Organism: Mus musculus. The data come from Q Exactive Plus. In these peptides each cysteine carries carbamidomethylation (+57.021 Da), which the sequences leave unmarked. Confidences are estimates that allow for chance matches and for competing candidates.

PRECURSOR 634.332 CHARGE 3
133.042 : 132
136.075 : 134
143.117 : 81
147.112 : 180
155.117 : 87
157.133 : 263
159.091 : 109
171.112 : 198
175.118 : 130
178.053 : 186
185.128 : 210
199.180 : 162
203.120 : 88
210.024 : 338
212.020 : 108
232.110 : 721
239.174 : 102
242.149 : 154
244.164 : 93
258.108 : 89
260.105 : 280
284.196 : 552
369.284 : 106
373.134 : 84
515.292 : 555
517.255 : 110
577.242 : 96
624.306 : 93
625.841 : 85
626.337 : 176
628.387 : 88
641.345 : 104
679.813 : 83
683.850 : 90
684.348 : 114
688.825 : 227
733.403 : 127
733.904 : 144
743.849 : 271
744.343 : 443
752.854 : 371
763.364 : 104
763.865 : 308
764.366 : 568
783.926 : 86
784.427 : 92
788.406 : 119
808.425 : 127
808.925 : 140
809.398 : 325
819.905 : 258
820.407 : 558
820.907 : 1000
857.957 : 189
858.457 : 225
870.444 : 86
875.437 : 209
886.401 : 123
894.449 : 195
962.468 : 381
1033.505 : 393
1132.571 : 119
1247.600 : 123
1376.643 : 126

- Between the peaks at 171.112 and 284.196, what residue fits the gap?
  The residue matching the gap of 113.084 is leucine or isoleucine (L/I), residue mass 113.084.

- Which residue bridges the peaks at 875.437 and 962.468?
  The step is 87.031; serine (S) has residue mass 87.032 and matches it.

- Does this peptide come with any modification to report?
  No, nothing to report.

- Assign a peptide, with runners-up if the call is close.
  {"LGLIQEDVASSCIPRDK": 0.99}

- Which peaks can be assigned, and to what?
  147.112 y1+, 515.292 y4+, 788.406 y6+, 875.437 y7+, 962.468 y8+, 1033.505 y9+, 517.255 y9++, 1132.571 y10+, 1247.600 y11+, 624.306 y11++, 1376.643 y12+, 688.825 y12++, 752.854 y13++, 809.398 y14++, 894.449 y16++, 171.112 b2+, 284.196 b3+, 679.813 y12-H2O++, 743.849 y13-H2O++, 744.343 y13-NH3++, 143.117 a2+, 242.149 IQ internal, 258.108 QE internal, 373.134 QED internal, 133.042 C(cam) immonium